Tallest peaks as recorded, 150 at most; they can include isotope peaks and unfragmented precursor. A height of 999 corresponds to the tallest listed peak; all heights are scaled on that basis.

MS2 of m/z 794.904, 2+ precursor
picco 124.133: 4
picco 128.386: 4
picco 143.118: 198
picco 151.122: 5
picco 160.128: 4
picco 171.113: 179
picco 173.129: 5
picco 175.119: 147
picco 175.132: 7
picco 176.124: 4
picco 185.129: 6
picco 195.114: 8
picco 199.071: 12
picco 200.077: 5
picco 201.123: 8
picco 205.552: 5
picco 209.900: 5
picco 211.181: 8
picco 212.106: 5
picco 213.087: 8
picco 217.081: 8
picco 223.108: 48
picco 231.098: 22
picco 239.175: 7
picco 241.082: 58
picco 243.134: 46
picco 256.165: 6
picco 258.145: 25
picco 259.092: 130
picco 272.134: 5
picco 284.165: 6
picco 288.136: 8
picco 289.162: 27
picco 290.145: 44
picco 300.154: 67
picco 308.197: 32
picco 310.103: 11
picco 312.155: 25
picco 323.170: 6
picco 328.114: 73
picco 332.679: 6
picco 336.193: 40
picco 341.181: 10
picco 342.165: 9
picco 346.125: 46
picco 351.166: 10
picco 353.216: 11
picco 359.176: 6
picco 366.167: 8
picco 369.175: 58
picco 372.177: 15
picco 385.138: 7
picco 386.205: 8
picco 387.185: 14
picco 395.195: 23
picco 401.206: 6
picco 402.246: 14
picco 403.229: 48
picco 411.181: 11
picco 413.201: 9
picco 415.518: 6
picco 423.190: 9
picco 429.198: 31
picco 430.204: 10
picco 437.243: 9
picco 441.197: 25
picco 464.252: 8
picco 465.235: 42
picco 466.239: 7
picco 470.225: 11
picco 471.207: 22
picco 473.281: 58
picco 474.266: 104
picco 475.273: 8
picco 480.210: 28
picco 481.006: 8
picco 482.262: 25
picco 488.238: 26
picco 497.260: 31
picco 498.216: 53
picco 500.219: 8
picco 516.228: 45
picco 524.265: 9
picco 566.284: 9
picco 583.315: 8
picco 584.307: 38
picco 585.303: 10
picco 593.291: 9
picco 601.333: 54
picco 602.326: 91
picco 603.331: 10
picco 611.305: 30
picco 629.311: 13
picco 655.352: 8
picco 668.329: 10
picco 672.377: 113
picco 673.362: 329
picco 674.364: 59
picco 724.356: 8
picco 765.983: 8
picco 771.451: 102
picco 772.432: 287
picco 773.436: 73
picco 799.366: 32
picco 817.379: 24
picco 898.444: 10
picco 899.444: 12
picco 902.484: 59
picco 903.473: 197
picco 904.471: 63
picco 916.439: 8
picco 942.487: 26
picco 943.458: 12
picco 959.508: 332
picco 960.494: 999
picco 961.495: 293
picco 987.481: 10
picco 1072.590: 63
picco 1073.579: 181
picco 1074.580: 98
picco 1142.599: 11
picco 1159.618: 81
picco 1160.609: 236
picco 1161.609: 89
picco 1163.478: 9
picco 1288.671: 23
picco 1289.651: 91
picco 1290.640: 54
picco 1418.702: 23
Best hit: GLEESLGMVAQALN(+0.98)R - strong; GLEESLGMVAQ(+0.98)ALNR - very weak
The site of the modification is ambiguous.
Mods: deamidation on N14 | Chemical formula: C66H113N19O24S | Monoisotopic mass: 1587.7927 Da | Explained intensity: 73% | Backbone bonds with an ion: 13 of 14 | Source protein: Esterase OVCA2 (OVCA2, Q8WZ82) | Location: 94-108 | Protein's organism: Homo sapiens | Stretches of unproven order: G1-L2
Peak identities (first sequence):
y1 175.119
y2 290.145
y3 403.229
y4 474.266
y5 602.326
y6 673.362
y7 772.432
y8 903.473
y9 960.494
y10 1073.579
y11 1160.609
y12 1289.651
y13 1418.702
b2 171.113
b3 300.154
b4 429.198
b5 516.228
b6 629.311
b8 817.379
b9 916.439
b10 987.481
y2-H2O 272.134
y3-NH3 386.205
y9-NH3 943.458
y11-H2O 1142.599
b5-H2O 498.216
b6-H2O 611.305
b7-H2O 668.329
b8-H2O 799.366
b9-H2O 898.444
a2 143.118
a4 401.206
a5 488.238
internal SL-CO 173.129
internal AL 185.129
internal ES-H2O 199.071
internal SL 201.123
internal ES 217.081
internal EE-CO 231.098
internal EE-H2O 241.082
internal LE 243.134
internal SLG 258.145
internal EE 259.092
internal GMV 288.136
internal EES-H2O 328.114
internal EES 346.125
internal GMVA 359.176
internal LEE 372.177
internal ESLG 387.185
y1 isotope 176.124
b4 isotope 430.204
y4 isotope 475.273
y5 isotope 603.331
y6 isotope 674.364
y7 isotope 773.436
y8 isotope 904.471
y9 isotope 961.495
y10 isotope 1074.580
y11 isotope 1161.609

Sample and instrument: Taxonomy: Homo sapiens. Proteins were subjected to digestion with trypsin. These are HCD spectra.